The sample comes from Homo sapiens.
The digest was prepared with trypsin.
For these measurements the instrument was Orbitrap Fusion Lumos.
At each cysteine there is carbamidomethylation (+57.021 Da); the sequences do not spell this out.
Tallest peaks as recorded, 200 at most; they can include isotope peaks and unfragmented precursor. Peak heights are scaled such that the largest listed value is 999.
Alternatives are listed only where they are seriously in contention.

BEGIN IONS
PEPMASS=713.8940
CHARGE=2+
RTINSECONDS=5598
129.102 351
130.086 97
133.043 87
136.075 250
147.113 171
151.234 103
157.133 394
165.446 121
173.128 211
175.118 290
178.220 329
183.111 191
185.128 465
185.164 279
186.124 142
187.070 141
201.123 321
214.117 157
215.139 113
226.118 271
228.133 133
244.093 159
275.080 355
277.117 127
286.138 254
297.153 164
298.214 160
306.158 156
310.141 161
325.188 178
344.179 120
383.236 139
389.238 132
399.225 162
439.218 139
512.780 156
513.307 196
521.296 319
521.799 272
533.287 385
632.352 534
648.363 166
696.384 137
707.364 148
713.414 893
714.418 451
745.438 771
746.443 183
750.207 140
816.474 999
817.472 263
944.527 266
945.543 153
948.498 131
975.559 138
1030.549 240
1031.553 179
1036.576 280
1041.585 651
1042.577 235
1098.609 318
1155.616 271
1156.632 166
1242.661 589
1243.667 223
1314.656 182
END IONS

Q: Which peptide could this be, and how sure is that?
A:
1. LASGGPQALVNIMR	99%

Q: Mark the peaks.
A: y1 175.118; y2 306.158; y4 533.287; y5 632.352; y6 745.438; y7 816.474; y8 944.527; y9 1041.585; y9^2 521.296; y10 1098.609; y11 1155.616; y12 1242.661; b2 185.128; y9-NH3^2 512.780; a2 157.133; int(VN-CO) 186.124; int(VN) 214.117; int(PQ) 226.118; int(NI) 228.133; int(PQA) 297.153; y9^2 M+1 521.799; y6 M+1 746.443; y7 M+1 817.472; y12 M+1 1243.667